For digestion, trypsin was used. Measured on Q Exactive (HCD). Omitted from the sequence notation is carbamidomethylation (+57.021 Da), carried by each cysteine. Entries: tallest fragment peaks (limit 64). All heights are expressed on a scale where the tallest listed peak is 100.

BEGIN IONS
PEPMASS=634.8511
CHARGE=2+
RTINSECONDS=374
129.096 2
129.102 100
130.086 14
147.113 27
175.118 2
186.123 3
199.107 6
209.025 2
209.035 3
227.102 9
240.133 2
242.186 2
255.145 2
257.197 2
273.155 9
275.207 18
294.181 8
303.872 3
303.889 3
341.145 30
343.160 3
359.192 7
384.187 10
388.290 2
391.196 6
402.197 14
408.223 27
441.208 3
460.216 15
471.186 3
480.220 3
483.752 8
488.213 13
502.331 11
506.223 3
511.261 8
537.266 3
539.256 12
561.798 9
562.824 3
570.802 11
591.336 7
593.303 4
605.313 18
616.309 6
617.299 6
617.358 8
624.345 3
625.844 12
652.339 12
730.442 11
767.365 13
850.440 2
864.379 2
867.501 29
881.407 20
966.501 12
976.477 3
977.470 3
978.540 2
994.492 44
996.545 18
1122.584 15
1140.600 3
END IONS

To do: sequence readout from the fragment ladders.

The precursor's neutral mass is 1267.688 Da, given m/z 634.8511 and charge 2+.

y ladder from the C-terminus, baseline water + proton = 19.018:
y1 147.113: +128.095 = K
y2 275.207: +128.094 = K
y3 388.290: +113.083 = L/I
y4 502.331: +114.041 = N
y5 617.358: +115.027 = D
y6 730.442: +113.084 = L/I
y7 867.501: +137.059 = H
y8 996.545: +129.044 = E
Last y ion to MH+: 272.15 = a gap that this step does not resolve

b-ion series, N-terminus onward, starting at 1.007 (a proton):
b(n) 273.155: +272.148 = a gap that this step does not resolve
b(n) 402.197: +129.042 = E
b(n) 539.256: +137.059 = H
b(n) 652.339: +113.083 = L/I
b(n) 767.365: +115.026 = D
b(n) 881.407: +114.042 = N
b(n) 994.492: +113.085 = L/I
b(n) 1122.584: +128.092 = K
(MH+ - H2O) less the final b ion: 128.10 = K

The steps fix [272.148 Da]EHLDNLKK, where a mass stands for residues that they leave open. Mass does not tell L from I, so L stands for either.

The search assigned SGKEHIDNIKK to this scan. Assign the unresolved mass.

SGK accounts for the 272.148 gap (calc. 272.148).
The whole peptide comes to 1267.688 Da, against 1267.688 measured.

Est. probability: 99%
Ions assigned: 147.113 y(1), 275.207 y(2), 388.290 y(3), 502.331 y(4), 617.358 y(5), 730.442 y(6), 867.501 y(7), 996.545 y(8), 562.824 y(9)²⁺, 591.336 y(10)²⁺, 273.155 b(3), 402.197 b(4), 539.256 b(5), 652.339 b(6), 767.365 b(7), 384.187 b(7)²⁺, 881.407 b(8), 441.208 b(8)²⁺, 994.492 b(9), 1122.584 b(10), 561.798 b(10)²⁺, 129.102 y(1)-H2O, 130.086 y(1)-NH3, 257.197 y(2)-H2O, 978.540 y(8)-H2O, 255.145 b(3)-H2O, 864.379 b(8)-NH3, 976.477 b(9)-H2O, 977.470 b(9)-NH3, 511.261 a(5), 624.345 a(6), 966.501 a(9), 625.844 parent-H2O²⁺, 186.123 internal GK, 242.186 internal IK, 343.160 internal IDN, 480.220 internal HIDN